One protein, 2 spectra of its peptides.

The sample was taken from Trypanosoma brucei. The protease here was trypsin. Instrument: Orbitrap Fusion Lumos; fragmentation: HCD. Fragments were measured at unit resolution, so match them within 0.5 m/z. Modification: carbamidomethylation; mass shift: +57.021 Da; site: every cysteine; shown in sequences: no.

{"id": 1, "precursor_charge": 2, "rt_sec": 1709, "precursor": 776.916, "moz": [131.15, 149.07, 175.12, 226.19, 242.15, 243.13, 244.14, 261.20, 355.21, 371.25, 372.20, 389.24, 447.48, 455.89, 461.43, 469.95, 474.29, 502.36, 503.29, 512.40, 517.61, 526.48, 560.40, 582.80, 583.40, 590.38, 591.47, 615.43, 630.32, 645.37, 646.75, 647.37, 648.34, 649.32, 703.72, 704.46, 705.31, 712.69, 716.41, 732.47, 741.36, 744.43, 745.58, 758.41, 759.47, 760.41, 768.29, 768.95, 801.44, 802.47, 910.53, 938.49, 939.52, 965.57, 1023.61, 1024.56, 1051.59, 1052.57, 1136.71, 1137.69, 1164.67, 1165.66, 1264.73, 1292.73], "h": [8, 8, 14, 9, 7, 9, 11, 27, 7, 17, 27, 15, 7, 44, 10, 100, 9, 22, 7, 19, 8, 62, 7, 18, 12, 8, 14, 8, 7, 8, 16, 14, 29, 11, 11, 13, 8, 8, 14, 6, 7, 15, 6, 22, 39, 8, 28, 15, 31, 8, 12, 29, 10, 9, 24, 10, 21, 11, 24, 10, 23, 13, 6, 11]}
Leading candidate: RSTENGVGHLLQNK
Estimated confidence: confident
Assignments: y2 (261.20) | y3 (389.24) | y4 (502.36) | y5 (615.43) | y9 (965.57) | b4 (474.29) | b6 (645.37) | b7 (744.43) | b8 (801.44) | b9 (938.49) | b9^2 (469.95) | b10 (1051.59) | b10^2 (526.48) | b11 (1164.67) | b12 (1292.73) | y2-H2O (243.13) | y3-H2O (371.25) | y3-NH3 (372.20) | b2-H2O (226.19) | a5 (560.40) | a7 (716.41) | a9 (910.53) | a10 (1023.61) | a11 (1136.71) | a12 (1264.73) | b2 or y2-NH3 (244.14) | y4 M+1 (503.29) | b7 M+1 (745.58) | b8 M+1 (802.47) | b9 M+1 (939.52) | b10 M+1 (1052.57) | b11 M+1 (1165.66)

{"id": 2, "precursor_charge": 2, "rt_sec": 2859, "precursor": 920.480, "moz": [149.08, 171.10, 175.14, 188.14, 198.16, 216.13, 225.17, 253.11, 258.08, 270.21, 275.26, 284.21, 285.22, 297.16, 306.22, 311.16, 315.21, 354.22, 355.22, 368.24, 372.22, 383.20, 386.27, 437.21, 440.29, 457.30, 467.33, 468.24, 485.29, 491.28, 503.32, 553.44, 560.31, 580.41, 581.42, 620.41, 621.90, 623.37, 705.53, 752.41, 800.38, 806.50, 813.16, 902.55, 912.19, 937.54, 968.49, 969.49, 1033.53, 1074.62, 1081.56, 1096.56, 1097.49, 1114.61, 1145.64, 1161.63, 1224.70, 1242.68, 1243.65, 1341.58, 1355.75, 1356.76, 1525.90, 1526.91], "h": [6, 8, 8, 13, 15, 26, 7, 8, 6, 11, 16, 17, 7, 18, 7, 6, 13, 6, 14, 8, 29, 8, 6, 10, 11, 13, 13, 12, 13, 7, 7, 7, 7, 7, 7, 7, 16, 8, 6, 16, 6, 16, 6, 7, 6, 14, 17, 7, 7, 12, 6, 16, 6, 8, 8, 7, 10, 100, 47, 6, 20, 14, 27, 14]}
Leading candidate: NTVGLLPAHMWETDKK
Estimated confidence: confident
Assignments: y2 (275.26) | y4 (491.28) | y5 (620.41) | y6 (806.50) | y7 (937.54) | y8 (1074.62) | y9 (1145.64) | y10 (1242.68) | y10^2 (621.90) | y11 (1355.75) | y13 (1525.90) | y14^2 (813.16) | b2 (216.13) | b3 (315.21) | b4 (372.22) | b5 (485.29) | y10-H2O (1224.70) | b2-H2O (198.16) | b3-H2O (297.16) | b4-H2O (354.22) | b4-NH3 (355.22) | b5-H2O (467.33) | b6-H2O (580.41) | b6-NH3 (581.42) | a2 (188.14) | a5 (457.30) | y10 M+1 (1243.65) | y11 M+1 (1356.76) | y13 M+1 (1526.91)

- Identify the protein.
  Uncharacterized protein (30M24.380, Q586P5).

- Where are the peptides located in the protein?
  RSTENGVGHLLQNK (433-446), NTVGLLPAHMWETDKK (1140-1155).

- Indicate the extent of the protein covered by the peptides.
  Coverage 3% (30/1181 residues).